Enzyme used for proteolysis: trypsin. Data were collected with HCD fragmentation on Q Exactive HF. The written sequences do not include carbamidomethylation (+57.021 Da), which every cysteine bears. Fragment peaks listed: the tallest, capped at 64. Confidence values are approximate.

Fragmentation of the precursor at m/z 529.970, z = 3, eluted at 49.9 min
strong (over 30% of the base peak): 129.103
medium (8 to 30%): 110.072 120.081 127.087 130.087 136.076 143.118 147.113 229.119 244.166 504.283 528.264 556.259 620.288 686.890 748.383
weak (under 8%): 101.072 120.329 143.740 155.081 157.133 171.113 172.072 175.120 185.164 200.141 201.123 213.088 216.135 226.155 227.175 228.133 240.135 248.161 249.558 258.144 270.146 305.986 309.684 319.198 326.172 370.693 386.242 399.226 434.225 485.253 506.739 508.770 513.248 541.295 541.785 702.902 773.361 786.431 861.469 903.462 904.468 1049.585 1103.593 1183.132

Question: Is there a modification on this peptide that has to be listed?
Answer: The answer is yes: deamidation on N12.

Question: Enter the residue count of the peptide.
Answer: It has 15 residues.

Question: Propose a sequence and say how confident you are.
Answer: SKGIVELLKGEN(deam)ATK (99%)

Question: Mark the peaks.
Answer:
129.10	y1-H2O
130.09	y1-NH3
147.11	y1
216.14	b2
248.16	y2
319.20	y3
386.24	b4
399.23	GIVE internal
434.23	y4
620.29	y6
686.89	y13++
748.38	y7
861.47	y8
1103.59	y10

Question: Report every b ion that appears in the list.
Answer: b2 and b4.